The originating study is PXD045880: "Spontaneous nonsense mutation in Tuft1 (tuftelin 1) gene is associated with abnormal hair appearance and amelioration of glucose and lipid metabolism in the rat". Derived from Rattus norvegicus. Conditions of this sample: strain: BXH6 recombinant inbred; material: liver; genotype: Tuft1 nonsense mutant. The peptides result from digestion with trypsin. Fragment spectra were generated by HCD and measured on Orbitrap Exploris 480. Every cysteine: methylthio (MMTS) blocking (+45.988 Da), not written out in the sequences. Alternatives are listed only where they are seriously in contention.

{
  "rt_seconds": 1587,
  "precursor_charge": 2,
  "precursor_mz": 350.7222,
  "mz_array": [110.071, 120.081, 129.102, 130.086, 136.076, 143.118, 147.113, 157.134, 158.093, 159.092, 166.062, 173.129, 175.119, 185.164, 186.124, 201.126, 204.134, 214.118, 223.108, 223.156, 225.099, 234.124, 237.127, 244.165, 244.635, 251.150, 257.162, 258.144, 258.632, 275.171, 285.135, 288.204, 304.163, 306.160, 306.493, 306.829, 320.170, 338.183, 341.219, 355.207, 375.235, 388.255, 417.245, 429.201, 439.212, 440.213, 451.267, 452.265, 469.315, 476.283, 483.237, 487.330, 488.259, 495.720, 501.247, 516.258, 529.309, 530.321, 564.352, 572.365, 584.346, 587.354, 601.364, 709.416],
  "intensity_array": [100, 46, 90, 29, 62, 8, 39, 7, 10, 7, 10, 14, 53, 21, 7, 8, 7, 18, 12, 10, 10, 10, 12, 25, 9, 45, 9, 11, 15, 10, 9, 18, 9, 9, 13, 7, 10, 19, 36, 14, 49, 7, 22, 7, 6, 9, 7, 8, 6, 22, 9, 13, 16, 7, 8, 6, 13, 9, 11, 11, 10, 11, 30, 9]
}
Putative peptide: VAAALQK
Chance of being right: 0.90
Other contenders: -
Modified residues: none | Chemical formula: C31H57N9O9 | Matched intensity: 21% | Backbone bonds with an ion: 4 of 6 | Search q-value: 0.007 | From protein: Sciellin (Scel, A0A8I6AX24) | Precursor neutral mass: 699.430 Da | Residues whose order the peaks leave open: none
Annotated peaks:
y1-H2O: 129.10
y1-NH3: 130.09
a2: 143.12
y1: 147.11
y2-H2O: 257.16
y2-NH3: 258.14
y2: 275.17
y3: 388.26
y6-NH3: 584.35
y6: 601.36